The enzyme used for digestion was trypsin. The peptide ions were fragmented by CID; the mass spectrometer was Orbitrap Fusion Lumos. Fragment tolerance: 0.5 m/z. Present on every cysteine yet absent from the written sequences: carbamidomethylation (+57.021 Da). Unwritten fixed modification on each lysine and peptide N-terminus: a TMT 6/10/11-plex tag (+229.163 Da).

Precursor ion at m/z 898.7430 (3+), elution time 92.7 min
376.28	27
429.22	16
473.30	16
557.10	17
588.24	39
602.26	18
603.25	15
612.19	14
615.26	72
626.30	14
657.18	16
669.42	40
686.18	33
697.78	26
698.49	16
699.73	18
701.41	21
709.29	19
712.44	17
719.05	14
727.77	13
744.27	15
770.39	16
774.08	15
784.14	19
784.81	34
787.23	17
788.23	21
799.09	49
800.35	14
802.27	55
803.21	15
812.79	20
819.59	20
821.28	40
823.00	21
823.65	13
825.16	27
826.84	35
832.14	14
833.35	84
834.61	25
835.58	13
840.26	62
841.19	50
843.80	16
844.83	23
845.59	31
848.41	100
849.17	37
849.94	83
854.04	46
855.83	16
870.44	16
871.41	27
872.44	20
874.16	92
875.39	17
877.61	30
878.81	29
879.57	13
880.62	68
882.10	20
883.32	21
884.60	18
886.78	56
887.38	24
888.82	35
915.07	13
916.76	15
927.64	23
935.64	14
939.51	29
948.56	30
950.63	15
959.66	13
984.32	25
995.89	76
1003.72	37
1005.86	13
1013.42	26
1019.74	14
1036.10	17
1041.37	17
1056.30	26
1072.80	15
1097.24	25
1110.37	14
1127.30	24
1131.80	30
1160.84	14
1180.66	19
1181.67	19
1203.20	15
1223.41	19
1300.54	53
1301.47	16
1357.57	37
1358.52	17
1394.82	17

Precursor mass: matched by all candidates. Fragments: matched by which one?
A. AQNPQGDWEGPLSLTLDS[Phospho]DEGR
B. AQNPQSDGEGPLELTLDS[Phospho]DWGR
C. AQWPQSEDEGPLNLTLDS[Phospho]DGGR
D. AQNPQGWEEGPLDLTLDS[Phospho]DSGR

Best fit: C

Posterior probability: 98%
Ion assignments:
- b3+, 615.26
- b5+, 840.26
- y8-H3PO4+, 802.27
- b9+, 1300.54
- y7+, 799.09
- y12++, 669.42
- y6-H3PO4+, 588.24
- b10+, 1357.57
- b12++, 784.81
- y6+, 686.18
- b15++, 948.56
- b15-H2O++, 939.51
- y9+, 1013.42
- y13++, 697.78
- b18-H3PO4++, 1097.24
- y10+, 1127.30
- y16++, 884.60
- b10+ iso1, 1358.52
- b2+, 429.22
- b9+ iso1, 1301.47
- y8-H3PO4+ iso1, 803.21
- y10-NH3+, 1110.37
- b11++, 727.77